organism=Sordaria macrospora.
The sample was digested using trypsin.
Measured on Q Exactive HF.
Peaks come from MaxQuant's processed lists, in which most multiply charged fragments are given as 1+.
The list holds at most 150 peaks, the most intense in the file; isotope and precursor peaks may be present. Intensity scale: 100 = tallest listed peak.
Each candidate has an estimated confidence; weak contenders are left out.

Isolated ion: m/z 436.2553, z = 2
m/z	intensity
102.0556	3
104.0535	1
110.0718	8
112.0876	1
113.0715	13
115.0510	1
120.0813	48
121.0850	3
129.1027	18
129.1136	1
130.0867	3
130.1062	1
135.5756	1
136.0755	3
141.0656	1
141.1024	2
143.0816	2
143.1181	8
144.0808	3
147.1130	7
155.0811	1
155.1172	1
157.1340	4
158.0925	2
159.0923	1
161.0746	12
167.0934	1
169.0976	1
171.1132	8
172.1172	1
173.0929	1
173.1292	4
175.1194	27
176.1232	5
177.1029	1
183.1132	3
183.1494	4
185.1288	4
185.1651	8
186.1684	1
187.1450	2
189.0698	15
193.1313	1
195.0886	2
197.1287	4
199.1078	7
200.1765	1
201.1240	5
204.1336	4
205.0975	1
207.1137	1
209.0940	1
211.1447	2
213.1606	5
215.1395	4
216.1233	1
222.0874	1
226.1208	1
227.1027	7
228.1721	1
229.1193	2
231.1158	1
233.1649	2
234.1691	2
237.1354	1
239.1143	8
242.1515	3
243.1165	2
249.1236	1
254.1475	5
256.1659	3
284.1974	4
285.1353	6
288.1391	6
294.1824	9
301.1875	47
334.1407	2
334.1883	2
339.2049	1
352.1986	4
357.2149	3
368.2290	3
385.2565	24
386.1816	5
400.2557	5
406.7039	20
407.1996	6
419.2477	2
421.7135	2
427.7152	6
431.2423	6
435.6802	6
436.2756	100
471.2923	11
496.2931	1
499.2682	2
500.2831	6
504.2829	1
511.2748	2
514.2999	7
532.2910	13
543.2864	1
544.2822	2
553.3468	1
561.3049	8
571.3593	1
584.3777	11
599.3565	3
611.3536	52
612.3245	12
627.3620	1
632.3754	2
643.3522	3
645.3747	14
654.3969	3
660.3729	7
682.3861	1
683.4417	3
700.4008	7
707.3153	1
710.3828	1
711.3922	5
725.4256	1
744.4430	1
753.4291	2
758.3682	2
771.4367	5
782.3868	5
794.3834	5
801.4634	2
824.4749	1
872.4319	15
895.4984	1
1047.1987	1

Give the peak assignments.
- 147.1130: y_1
- 204.1336: y_2
- 301.1875: y_3
- 400.2557: y_4
- 471.2923: y_5
- 584.3777: y_6
- 683.4417: y_7
- 189.0698: b_2
- 288.1391: b_3
- 129.1027: y_1-18
- 130.0867: y_1-17
- 161.0746: a_2
- 104.0535: Imm-M
- 130.1062: y_1-18 13C

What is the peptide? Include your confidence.
GMVLAVPGK
Confidence: secure, 99%

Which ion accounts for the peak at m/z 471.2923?
m/z 471.2923 corresponds to y_5, i.e. the last 5 residues (AVPGK), charge 1+.

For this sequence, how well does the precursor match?
The theoretical value, m/z 436.2571, yields a relative error of -4.2 ppm.

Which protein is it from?
Tr-type G domain-containing protein (SMACR_04878, A0A8S8ZWD7), residues 723 to 731.

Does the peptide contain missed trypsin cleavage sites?
No missed cleavages.